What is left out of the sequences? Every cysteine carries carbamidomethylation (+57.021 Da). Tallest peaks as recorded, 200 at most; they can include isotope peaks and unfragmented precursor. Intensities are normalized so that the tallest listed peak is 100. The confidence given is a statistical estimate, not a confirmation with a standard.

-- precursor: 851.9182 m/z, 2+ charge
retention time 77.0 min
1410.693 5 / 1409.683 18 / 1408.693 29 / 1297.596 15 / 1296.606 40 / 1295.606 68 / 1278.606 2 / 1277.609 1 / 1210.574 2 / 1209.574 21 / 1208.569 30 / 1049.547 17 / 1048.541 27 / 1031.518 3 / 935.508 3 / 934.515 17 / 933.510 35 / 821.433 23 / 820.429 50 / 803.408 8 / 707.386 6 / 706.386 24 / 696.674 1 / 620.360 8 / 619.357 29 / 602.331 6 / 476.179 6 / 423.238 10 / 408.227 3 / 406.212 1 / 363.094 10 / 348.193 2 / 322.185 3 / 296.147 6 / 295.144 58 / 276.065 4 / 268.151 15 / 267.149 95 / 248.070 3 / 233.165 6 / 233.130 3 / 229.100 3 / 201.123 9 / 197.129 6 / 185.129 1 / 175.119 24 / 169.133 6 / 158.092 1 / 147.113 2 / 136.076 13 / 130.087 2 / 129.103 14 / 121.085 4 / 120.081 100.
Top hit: FFLSCDINSPVTFR - high
Mods: only the fixed ones
Chemical formula: C78H115N19O22S
Monoisotopic mass: 1701.8185 Da
Mass error: +2.0 ppm
Share of listed intensity explained: 90%
Bonds covered: 11 of 13
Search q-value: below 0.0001
Measured neutral mass: 1701.822 Da
Stretches of unproven order: P10-V11
Peak annotations: F immonium = 120.081, F immonium 13C = 121.085, y1-NH3 = 158.092, internal PV-CO = 169.133, y1 = 175.119, internal PV = 197.129, internal LS = 201.123, internal SC = 248.070, a2 = 267.149, a2 13C = 268.151, internal CD = 276.065, b2 = 295.144, b2 13C = 296.147, y2 = 322.185, internal FLS = 348.193, internal SCD = 363.094, y3-NH3 = 406.212, b3 = 408.227, y3 = 423.238, internal LSCD = 476.179, y5-NH3 = 602.331, y5 = 619.357, y5 13C = 620.360, y6 = 706.386, y6 13C = 707.386, y7-NH3 = 803.408, y7 = 820.429, y7 13C = 821.433, y8 = 933.510, y8 13C = 934.515, y9-NH3 = 1031.518, y9 = 1048.541, y9 13C = 1049.547, y10 = 1208.569, y10 13C = 1209.574, y10 13C2 = 1210.574, y11-H2O = 1277.609, y11-H2O 13C = 1278.606, y11 = 1295.606, y11 13C = 1296.606, y12 = 1408.693

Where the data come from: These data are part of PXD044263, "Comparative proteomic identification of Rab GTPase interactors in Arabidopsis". The sample material stems from Arabidopsis thaliana. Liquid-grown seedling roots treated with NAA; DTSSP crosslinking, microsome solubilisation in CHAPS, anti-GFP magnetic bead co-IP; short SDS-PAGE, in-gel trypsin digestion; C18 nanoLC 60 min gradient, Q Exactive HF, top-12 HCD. The sample: strain: Col-0; material: roots; treatment: naphthyl acetic acid; dose: 5 µM; time: 3 days after treatment (17 days growth); medium: 0.3x Murashige and Skoog, 1% sucrose, liquid; extract: anti-GFP co-immunoprecipitation of crosslinked microsomes. Digestion was done with trypsin.